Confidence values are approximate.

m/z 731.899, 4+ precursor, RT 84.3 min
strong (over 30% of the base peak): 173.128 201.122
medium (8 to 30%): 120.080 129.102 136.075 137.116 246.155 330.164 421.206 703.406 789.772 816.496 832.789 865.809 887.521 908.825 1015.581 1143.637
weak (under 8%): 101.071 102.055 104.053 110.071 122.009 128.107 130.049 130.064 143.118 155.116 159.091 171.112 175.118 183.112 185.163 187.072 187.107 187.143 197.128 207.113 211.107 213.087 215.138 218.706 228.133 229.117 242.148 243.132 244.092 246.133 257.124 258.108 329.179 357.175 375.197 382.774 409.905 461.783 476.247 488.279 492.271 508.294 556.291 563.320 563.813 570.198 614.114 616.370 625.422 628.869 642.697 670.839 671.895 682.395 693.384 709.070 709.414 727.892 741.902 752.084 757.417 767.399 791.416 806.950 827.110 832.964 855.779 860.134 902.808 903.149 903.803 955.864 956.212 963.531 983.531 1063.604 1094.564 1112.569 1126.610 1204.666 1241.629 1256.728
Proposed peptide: SLEVENQSLRGVVQELQQAISKLEAR
P(correct): 99%
Alternative assignments: none
Modified residues: none; Calculated monoisotopic mass: 2923.5727 Da; Intensity explained: 68%; Cleavages seen: 19 of 25; Precursor neutral mass: 2923.567 Da
Fragment ions:
m/z 101.071: imm(Q)
m/z 102.055: imm(E)
m/z 173.128: a2+
m/z 175.118: y1+
m/z 183.112: b2-H2O+
m/z 201.122: b2+
m/z 211.107: int. EV-H2O
m/z 215.138: int. LE-CO
m/z 228.133: int. VQ
m/z 229.117: int. EV
m/z 242.148: int. LQ
m/z 243.132: int. LE
m/z 244.092: int. EN
m/z 246.155: y2+
m/z 257.124: int. QQ
m/z 258.108: int. QE
m/z 329.179: int. QSL
m/z 330.164: b3+
m/z 357.175: int. VQE
m/z 375.197: y3+
m/z 488.279: y4+
m/z 508.294: y9++
m/z 563.320: y10-H2O++
m/z 563.813: y10-NH3++
m/z 616.370: y5+
m/z 628.869: y11++
m/z 693.384: y12++
m/z 703.406: y6+
m/z 709.070: y19+++
m/z 757.417: y13++
m/z 789.772: y21+++
m/z 806.950: y14++
m/z 816.496: y7+
m/z 832.789: y22+++
m/z 865.809: y23+++
m/z 887.521: y8+
m/z 908.825: y24+++
m/z 1015.581: y9+
m/z 1126.610: y10-NH3+
m/z 1143.637: y10+
m/z 1256.728: y11+

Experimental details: Organism of origin: Homo sapiens. Experimental condition: material: cell lysate; method: SILAC, Q Exactive; silac pair: MCF-10A vs MCF-7. Peptide fragmentation: HCD.